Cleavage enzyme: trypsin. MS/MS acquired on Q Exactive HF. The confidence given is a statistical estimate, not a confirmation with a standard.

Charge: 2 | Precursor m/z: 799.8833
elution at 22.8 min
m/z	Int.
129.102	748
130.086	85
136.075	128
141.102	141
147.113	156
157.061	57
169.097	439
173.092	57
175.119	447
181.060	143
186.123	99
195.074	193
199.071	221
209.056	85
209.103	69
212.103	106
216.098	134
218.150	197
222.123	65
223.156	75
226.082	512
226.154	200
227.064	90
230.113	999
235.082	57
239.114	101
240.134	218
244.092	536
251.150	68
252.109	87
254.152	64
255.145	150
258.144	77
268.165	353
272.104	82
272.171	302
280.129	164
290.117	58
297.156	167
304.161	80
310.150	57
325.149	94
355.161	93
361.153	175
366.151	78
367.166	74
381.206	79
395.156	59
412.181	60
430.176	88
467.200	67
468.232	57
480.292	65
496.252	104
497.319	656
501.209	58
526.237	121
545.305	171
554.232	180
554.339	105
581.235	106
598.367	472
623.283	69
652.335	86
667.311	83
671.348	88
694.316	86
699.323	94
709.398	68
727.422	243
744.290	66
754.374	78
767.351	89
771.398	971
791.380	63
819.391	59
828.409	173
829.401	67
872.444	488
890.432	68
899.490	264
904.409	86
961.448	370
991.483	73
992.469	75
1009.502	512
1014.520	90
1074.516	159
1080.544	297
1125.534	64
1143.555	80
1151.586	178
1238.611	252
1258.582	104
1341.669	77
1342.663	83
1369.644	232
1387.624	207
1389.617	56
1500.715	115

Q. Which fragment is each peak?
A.
b2 230.11
y6 771.40
y8 1009.50
y7 872.44
y1 175.12
y9 1080.54
y11 1238.61
y12 1369.64
y10 1151.59
b3 361.15
y4 545.31
b2-H2O 212.10
y8-H2O²⁺ 496.25
b7-H2O²⁺ 355.16
b4-H2O 430.18
internal-MSA-H2O 272.10
y2 304.16
y6-NH3 754.37
y8-NH3 992.47
internal-MSA 290.12
b5-H2O 501.21
internal-AHT 310.15

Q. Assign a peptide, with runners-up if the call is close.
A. TQMSAAHTPEQIER, confident
Probably mixed in: ENVSTNNHIEDEDTAETPKPR, charge 3, m/z 799.37; its peaks: b2 244.09, y2 272.17, y4 497.32, y5 598.37, y8 899.49, y9 1014.52, y10 1143.56, y11 1258.58, y12 1387.62, y13 1500.72